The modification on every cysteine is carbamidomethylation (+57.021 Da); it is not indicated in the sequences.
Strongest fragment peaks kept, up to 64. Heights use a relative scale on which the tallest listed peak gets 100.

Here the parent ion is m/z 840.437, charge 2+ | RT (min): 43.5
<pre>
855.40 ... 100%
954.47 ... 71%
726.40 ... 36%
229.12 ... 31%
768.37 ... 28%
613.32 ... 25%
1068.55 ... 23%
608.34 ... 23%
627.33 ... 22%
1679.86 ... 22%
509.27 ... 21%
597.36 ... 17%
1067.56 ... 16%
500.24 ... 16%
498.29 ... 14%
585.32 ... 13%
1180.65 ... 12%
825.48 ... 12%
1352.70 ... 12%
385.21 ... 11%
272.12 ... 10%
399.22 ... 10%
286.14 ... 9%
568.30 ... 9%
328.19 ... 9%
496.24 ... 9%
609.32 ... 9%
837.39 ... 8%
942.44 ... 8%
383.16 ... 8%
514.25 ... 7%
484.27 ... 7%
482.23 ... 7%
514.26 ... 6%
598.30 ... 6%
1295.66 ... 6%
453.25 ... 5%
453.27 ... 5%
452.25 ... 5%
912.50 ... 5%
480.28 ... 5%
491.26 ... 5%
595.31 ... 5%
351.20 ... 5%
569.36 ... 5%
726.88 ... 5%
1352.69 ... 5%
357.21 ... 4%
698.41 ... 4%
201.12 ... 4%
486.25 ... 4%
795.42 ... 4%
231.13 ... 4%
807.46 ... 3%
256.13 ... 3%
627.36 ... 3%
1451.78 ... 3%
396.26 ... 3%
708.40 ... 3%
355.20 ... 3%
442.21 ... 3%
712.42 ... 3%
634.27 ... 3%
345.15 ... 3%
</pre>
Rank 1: VEVGDLLVSCVGTFGK
Conf.: 0.99
Mods: only the fixed ones
Molecular formula: C74H122N18O24S
Calculated monoisotopic mass: 1678.8600 Da
Intensity explained: 71%
Protein match: Type I restriction-modification system specificity subunit (CCNA_00657, A0A0H3C7H7)
Species: Caulobacter vibrioides
Neutral mass: 1678.859 Da
Matched peaks: 351.20 (y3 +FGK), 452.25 (y4 +T), 509.27 (y5 +G), 608.34 (y6 +V), 768.37 (y7 +C), 855.40 (y8 +S), 954.47 (y9 +V), 1067.56 (y10 +L), 1180.65 (y11 +L), 1295.66 (y12 +D), 1352.69 (y13 +G), 1451.78 (y14 +V), 229.12 (b2 +VE), 328.19 (b3 +V), 385.21 (b4 +G), 500.24 (b5 +D), 613.32 (b6 +L), 726.40 (b7 +L), 825.48 (b8 +V), 912.50 (b9 +S), 491.26 (y5-H2O), 837.39 (y8-H2O), 482.23 (b5-H2O), 595.31 (b6-H2O), 708.40 (b7-H2O), 807.46 (b8-H2O), 201.12 (a2), 585.32 (a6), 698.41 (a7), 1679.86 (prec), 272.12 (int VGD), 286.14 (int EVG), 399.22 (int GDLL)

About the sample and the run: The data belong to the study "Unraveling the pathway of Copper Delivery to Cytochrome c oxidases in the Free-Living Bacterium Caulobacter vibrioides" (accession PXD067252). Taxonomy: Caulobacter vibrioides NA1000. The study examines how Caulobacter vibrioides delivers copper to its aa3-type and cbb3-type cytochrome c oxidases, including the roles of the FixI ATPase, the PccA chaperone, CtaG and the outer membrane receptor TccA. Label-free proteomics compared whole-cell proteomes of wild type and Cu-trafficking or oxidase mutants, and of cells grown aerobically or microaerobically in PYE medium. Sample details: strain: NA1000; material: whole cells. The proteins underwent trypsin digestion. Tandem mass spectra were obtained on timsTOF Pro.